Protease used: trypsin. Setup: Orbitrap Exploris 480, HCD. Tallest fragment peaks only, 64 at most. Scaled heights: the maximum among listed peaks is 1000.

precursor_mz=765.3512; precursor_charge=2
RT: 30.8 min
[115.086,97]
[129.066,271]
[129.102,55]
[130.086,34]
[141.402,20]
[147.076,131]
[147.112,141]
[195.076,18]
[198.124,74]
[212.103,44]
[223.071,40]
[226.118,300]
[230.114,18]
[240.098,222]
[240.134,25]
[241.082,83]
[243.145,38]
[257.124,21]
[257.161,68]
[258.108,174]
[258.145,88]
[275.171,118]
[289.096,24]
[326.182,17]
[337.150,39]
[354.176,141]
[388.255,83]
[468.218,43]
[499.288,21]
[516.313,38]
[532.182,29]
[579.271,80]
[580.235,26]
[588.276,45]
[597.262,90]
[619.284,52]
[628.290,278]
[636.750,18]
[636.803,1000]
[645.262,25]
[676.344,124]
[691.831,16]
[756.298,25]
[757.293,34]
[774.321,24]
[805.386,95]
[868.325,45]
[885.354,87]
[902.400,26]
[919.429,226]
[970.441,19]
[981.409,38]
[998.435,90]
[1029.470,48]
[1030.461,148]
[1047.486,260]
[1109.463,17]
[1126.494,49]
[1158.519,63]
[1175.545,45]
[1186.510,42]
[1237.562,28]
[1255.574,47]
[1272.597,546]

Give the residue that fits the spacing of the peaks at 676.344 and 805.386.
The gap amounts to 129.042; the matching residue is glutamate (E) at residue mass 129.043.

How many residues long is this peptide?
It has 12 residues.

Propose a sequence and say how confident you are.
- EQPQQNEC[Carbamidomethyl]QIQK - 99%

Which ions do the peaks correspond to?
636.803: y10++; 1272.597: y10; 226.118: int QP; 628.290: y10-NH3++; 1047.486: y8; 919.429: y7; 240.098: b2-H2O; 258.108: b2; 1030.461: y8-NH3; 354.176: int QPQ; 147.112: y1; 676.344: y5; 275.171: y2; 805.386: y6; 597.262: int PQQNE; 258.145: y2-NH3; 388.255: y3; 241.082: b2-NH3; 579.271: y9-H2O++; 198.124: int QP-CO; 257.161: y2-H2O; 1158.519: y9-NH3; 129.102: y1-H2O; 1029.470: y8-H2O; 1255.574: y10-NH3; 588.276: y9++; 1175.545: y9; 468.218: int PQQN; 337.150: b3-H2O; 516.313: y4; 130.086: y1-NH3; 757.293: int PQQNEC[Carbamidomethyl]; 532.182: int QNEC[Carbamidomethyl]; 902.400: y7-NH3; 289.096: int C[Carbamidomethyl]Q; 499.288: y4-NH3; 257.124: int QQ; 230.114: a2; 691.831: y11-H2O++

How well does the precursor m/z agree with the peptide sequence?
Expected m/z 765.3543; deviation -4.0 ppm.